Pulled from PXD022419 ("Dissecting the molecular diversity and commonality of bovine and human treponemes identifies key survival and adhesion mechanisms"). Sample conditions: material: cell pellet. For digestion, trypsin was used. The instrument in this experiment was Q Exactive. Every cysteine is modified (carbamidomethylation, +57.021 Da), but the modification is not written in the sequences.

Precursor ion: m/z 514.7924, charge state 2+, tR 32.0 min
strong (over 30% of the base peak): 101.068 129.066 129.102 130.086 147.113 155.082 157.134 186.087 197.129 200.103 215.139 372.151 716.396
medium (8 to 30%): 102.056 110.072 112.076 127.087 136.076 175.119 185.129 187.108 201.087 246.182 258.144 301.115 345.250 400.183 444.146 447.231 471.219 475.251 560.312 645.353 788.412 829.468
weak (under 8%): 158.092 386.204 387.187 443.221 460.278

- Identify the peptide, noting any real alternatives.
  GAALANADVVK - firm

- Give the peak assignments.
  129.066 b2; 129.102 y1-H2O; 130.086 y1-NH3; 147.113 y1; 200.103 b3; 246.182 y2; 301.115 int NAD; 345.250 y3; 372.151 int ANAD; 400.183 int NADV; 460.278 y4; 645.353 y6; 716.396 y7